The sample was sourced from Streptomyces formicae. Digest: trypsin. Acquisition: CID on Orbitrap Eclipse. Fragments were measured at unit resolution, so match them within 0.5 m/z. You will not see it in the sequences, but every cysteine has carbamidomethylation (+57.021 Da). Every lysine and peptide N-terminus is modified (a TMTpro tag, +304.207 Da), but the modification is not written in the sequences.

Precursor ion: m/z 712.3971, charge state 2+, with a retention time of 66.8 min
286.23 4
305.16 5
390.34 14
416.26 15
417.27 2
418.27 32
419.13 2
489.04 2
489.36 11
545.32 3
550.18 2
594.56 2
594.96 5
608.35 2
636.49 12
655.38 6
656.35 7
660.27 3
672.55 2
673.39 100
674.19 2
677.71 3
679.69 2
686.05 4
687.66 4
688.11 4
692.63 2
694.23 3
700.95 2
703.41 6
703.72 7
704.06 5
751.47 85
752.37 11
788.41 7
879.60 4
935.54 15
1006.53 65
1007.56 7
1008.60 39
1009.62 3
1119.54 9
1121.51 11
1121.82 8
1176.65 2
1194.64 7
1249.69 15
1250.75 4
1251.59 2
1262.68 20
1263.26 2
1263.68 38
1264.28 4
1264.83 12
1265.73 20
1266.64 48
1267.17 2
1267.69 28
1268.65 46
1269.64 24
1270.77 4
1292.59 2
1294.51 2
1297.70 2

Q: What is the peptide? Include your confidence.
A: IAFDQEIQR
Chance of being right: 99%

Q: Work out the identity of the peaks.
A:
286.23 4 y2-NH3
305.16 5 unknown
390.34 14 a1
416.26 15 y3
417.27 2 y3 M+1
418.27 32 b1
419.13 2 b1 M+1
489.04 2 unknown
489.36 11 b2
545.32 3 y4
550.18 2 unknown
594.56 2 unknown
594.96 5 unknown
608.35 2 a3
636.49 12 b3
655.38 6 y5-H2O
656.35 7 y5-NH3
660.27 3 unknown
672.55 2 unknown
673.39 100 y5
674.19 2 unknown
677.71 3 unknown
679.69 2 unknown
686.05 4 unknown
687.66 4 unknown
688.11 4 unknown
692.63 2 unknown
694.23 3 unknown
700.95 2 unknown
703.41 6 precursor-H2O++
703.72 7 unknown
704.06 5 unknown
751.47 85 b4
752.37 11 b4 M+1
788.41 7 y6
879.60 4 b5
935.54 15 y7
1006.53 65 y8
1007.56 7 y8 M+1
1008.60 39 b6
1009.62 3 b6 M+1
1119.54 9 unknown
1121.51 11 b7
1121.82 8 unknown
1176.65 2 unknown
1194.64 7 unknown
1249.69 15 b8
1250.75 4 b8 M+1
1251.59 2 unknown
1262.68 20 unknown
1263.26 2 unknown
1263.68 38 unknown
1264.28 4 unknown
1264.83 12 unknown
1265.73 20 unknown
1266.64 48 unknown
1267.17 2 unknown
1267.69 28 unknown
1268.65 46 unknown
1269.64 24 unknown
1270.77 4 unknown
1292.59 2 unknown
1294.51 2 unknown
1297.70 2 unknown

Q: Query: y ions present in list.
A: y3, y4, y5, y6, y7 and y8.

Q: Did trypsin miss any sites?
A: No, none.

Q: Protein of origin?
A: Lysine--tRNA ligase (lysS, A0A291QD73), residues 368 to 376.

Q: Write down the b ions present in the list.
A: b1, b2, b3, b4, b5, b6, b7 and b8.